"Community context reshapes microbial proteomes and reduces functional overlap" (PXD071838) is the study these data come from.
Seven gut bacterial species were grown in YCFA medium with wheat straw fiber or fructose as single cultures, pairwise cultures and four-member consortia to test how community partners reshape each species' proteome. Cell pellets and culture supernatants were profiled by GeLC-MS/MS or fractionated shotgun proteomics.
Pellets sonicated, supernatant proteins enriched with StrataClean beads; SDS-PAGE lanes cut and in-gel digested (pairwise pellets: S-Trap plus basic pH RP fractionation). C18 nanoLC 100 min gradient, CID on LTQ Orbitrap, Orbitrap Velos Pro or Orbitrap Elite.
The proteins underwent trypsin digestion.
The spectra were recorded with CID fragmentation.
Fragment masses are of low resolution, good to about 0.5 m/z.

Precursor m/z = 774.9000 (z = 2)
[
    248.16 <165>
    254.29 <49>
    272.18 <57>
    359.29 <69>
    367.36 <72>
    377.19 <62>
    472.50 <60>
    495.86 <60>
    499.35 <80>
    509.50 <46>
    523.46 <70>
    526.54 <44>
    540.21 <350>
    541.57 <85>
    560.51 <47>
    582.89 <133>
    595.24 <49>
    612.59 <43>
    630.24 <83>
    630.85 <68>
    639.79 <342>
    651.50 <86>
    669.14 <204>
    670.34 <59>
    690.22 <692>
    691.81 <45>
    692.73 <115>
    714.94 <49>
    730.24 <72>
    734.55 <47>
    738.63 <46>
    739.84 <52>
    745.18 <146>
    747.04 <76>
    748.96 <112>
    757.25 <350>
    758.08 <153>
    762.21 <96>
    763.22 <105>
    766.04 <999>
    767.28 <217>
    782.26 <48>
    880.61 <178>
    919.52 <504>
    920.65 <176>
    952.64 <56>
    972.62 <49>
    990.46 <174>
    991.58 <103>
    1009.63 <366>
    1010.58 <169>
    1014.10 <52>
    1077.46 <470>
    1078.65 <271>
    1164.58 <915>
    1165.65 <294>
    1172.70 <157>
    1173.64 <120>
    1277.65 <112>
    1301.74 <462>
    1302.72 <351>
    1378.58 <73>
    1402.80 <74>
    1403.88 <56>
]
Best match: GITISSAHIEYETK
Conf.: 99%
Modified residues: none
Chemical formula: C68H109N17O24
Calculated monoisotopic mass: 1547.7831 Da
Share of listed intensity explained: 78%
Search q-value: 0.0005
Annotated peaks:
precursor-H2O 2+ 766.04
y10 1164.58
y12 2+ 690.22
y7 919.52
y9 1077.46
b12 1301.74
b10 1009.63
b12 13C 1302.72
y4 540.21
y11 2+ 639.79
y10 13C 1165.65
y9 13C 1078.65
y5 669.14
b9 880.61
y7 13C 920.65
y8 990.46
b10 13C 1010.58
y2 248.16
b11 1172.70
y10 2+ 582.89
b11 13C 1173.64
y11 1277.65
b12 2+ or y5-H2O 651.50
b7 630.24
b13 1402.80
y12 1378.58
b4-H2O 367.36
y3-H2O 359.29
y3 377.19
b5 472.50
y8 2+ 495.86
y5 13C 670.34
b3 272.18
b13 13C 1403.88
b3-H2O 254.29
y8-H2O 972.62
y6 782.26